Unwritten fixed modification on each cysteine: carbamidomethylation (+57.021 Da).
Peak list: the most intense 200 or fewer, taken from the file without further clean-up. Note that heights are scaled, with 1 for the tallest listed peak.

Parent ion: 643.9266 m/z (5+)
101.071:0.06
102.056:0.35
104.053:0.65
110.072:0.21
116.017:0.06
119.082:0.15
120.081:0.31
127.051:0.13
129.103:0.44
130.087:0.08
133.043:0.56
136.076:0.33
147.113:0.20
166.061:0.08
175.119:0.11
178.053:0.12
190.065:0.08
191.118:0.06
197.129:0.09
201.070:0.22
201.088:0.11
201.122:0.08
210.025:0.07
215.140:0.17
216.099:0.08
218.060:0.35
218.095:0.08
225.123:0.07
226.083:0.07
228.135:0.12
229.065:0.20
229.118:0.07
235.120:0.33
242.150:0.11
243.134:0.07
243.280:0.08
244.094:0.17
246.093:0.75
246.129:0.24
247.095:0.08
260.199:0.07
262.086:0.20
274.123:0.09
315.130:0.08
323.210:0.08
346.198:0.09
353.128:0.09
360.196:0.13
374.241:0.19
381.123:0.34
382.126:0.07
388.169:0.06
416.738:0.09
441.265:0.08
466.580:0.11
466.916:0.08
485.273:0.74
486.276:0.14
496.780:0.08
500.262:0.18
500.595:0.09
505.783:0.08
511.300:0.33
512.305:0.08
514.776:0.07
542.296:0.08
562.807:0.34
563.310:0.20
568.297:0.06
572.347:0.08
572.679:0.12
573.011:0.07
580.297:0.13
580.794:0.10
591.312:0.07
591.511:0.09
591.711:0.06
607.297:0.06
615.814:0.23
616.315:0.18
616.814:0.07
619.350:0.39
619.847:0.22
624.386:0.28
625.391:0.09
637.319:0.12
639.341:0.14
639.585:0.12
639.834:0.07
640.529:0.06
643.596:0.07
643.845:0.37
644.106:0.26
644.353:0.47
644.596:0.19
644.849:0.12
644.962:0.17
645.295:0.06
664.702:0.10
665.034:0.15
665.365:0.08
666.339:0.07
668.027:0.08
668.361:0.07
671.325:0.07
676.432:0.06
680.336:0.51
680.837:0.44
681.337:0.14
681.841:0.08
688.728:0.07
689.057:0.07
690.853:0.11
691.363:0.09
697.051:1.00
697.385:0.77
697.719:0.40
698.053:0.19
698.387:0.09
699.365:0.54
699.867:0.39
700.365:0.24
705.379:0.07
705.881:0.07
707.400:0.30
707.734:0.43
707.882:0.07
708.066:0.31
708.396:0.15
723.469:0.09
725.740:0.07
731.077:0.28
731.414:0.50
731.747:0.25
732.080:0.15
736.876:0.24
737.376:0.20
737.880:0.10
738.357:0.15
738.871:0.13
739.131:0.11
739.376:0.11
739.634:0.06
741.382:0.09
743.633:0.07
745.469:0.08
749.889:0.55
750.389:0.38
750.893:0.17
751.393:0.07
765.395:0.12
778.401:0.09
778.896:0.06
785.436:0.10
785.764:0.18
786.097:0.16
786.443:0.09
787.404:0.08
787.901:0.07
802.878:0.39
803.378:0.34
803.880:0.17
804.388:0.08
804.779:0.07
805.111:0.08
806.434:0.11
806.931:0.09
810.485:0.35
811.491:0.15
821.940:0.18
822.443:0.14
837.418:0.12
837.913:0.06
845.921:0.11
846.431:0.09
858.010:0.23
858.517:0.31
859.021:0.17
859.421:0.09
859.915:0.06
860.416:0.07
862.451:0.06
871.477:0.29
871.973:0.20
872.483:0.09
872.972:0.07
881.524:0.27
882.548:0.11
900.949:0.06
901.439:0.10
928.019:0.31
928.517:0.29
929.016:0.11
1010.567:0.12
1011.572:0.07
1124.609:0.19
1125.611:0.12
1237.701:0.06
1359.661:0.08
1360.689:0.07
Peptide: MNPPKFSKVEDMAELTCLNEASVLHNLK, confident
Chemical formula: C139H227N37O44S3
Monoisotopic mass: 3214.5825 Da
Precursor mass error: +4.4 ppm
Share of listed intensity explained: 37%
Precursor neutral mass: 3214.597 Da
Fragment ions: 147.11 y1, 260.20 y2, 374.24 y3, 511.30 y4, 624.39 y5, 810.49 y7, 881.52 y8, 441.27 y8(2+), 1010.57 y9, 505.78 y9(2+), 1124.61 y10, 562.81 y10(2+), 1237.70 y11, 619.35 y11(2+), 699.37 y12(2+), 466.58 y12(3+), 749.89 y13(2+), 500.26 y13(3+), 806.43 y14(2+), 246.09 b2, 568.30 b5, 637.32 b11(2+), 738.36 b13(2+), 802.88 b14(2+), 859.42 b15(2+), 129.10 y1-18, 130.09 y1-17, 496.78 y9-18(2+), 690.85 y12-17(2+), 741.38 y13-17(2+), 229.07 b2-17, 901.44 b16-17(2+), 218.10 a2, 315.13 int NEA, 323.21 int PPK, 388.17 int CLN, 102.06 imm E, 104.05 imm M, 110.07 imm H, 120.08 imm F, 133.04 imm C(cam), 247.10 b2 M+1, 466.92 y12(3+) M+1, 500.60 y13(3+) M+1, 512.31 y4 M+1, 563.31 y10(2+) M+1, 619.85 y11(2+) M+1, 625.39 y5 M+1, 699.87 y12(2+) M+1, 700.37 y12(2+) M+2, 750.39 y13(2+) M+1, 750.89 y13(2+) M+2, 751.39 y13(2+) M+3, 803.38 b14(2+) M+1, 803.88 b14(2+) M+2, 804.39 b14(2+) M+3, 806.93 y14(2+) M+1, 811.49 y7 M+1, 859.92 b15(2+) M+1, 860.42 b15(2+) M+2, 1011.57 y9 M+1, 1125.61 y10 M+1

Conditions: The biological material was derived from Homo sapiens. The sample: strain: HUVEC; material: endothelial cell lysate immunoprecipitate; treatment: VEGF; time: 60 min; method: nanoLC-MS/MS Q Exactive, label-free DDA. Protease used: trypsin. The data were collected using HCD fragmentation.